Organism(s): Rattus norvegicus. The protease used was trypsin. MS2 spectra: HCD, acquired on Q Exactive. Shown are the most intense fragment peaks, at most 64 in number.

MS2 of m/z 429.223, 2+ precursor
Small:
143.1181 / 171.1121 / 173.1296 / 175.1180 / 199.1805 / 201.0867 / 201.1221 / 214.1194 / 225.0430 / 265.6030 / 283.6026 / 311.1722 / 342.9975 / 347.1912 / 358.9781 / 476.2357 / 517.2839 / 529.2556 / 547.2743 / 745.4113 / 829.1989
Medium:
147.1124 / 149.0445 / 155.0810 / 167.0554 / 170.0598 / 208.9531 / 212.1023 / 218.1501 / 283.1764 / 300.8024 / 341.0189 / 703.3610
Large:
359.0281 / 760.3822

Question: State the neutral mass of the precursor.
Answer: With 1.00728 as the proton mass, (m/z − 1.00728) × 2 = 856.431 Da.

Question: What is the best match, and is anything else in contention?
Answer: PGGVAEEAK (secure)

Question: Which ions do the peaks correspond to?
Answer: 147.1124: y1, 218.1501: y2, 347.1912: y3, 476.2357: y4, 547.2743: y5, 703.3610: y7, 760.3822: y8, 155.0810: b2, 212.1023: b3, 311.1722: b4, 201.1221: y2-NH3, 529.2556: y5-H2O, 283.1764: a4, 214.1194: int(GGV)

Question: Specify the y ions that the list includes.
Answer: y1, y2, y3, y4, y5, y7 and y8.